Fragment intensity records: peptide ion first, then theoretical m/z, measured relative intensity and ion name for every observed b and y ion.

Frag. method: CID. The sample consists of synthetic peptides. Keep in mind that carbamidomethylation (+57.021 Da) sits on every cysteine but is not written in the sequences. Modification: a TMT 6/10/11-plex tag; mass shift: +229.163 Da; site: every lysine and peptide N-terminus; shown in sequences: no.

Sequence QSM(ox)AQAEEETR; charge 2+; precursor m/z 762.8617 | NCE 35
    276.167	50% = y2
    534.252	100% = y4
    991.472	50% = b7
    1249.557	100% = b9

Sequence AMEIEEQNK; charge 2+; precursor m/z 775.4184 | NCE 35
    301.207	26% = b1
    376.276	30% = y1
    432.248	27% = b2
    490.319	24% = y2
    561.290	100% = b3
    618.377	41% = y3
    674.374	47% = b4
    747.420	60% = y4
    803.417	56% = b5
    876.462	60% = y5
    932.460	44% = b6
    989.547	60% = y6
    1060.518	24% = b7
    1118.589	27% = y7
    1174.561	19% = b8
    1249.630	36% = y8

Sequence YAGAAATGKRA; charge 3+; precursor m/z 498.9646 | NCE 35
    246.156	4% = y2
    302.211	3% = y3^2
    330.721	7% = y4^2
    381.245	11% = y5^2
    393.234	24% = b1
    416.764	24% = y6^2
    452.282	10% = y7^2
    464.271	26% = b2
    487.801	16% = y8^2
    516.312	32% = y9^2
    521.292	18% = b3
    551.830	100% = y10^2
    592.329	56% = b4
    603.414	5% = y3
    625.369	43% = b9^2
    660.435	53% = y4
    663.366	58% = b5
    703.419	37% = b10^2
    734.403	27% = b6
    761.483	8% = y5
    832.520	5% = y6
    835.451	3% = b7
    903.557	3% = y7
    1031.616	2% = y9
    1102.653	3% = y10

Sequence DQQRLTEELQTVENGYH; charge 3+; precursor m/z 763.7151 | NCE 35
    319.140	2% = y2
    345.197	14% = b1
    376.162	4% = y3
    379.211	2% = b4^2
    435.753	1% = b5^2
    473.256	4% = b2
    474.215	3% = y8^2
    486.277	2% = b6^2
    490.204	7% = y4
    530.757	5% = y9^2
    550.799	9% = b7^2
    595.278	3% = y10^2
    601.314	12% = b3
    615.320	18% = b8^2
    619.247	8% = y5
    659.799	4% = y11^2
    671.862	24% = b9^2
    710.323	34% = y12^2
    718.315	12% = y6
    735.891	39% = b10^2
    757.415	1% = b4
    786.415	26% = b11^2
    819.363	9% = y7
    835.949	16% = b12^2
    844.916	4% = y14^2
    870.500	7% = b5
    900.470	45% = b13^2
    908.945	6% = y15^2
    947.422	3% = y8
    957.492	28% = b14^2
    971.547	4% = b6
    972.974	4% = y16^2
    986.003	75% = b15^2
    1060.506	5% = y9
    1067.534	100% = b16^2
    1100.590	3% = b7
    1189.548	1% = y10
    1229.632	3% = b8
    1342.716	3% = b9
    1470.775	2% = b10

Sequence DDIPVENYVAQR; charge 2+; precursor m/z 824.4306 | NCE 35
    345.197	14% = b1
    374.215	2% = y3
    440.220	2% = y7^2
    460.224	100% = b2
    473.283	2% = y4
    573.308	35% = b3
    636.346	3% = y5
    670.361	2% = b4
    750.389	17% = y6
    769.429	8% = b5
    879.432	5% = y7
    898.472	10% = b6
    978.500	4% = y8
    1012.515	7% = b7
    1075.553	85% = y9
    1175.578	5% = b8
    1188.637	51% = y10
    1274.647	7% = b9
    1303.664	12% = y11
    1345.684	4% = b10
    1473.742	4% = b11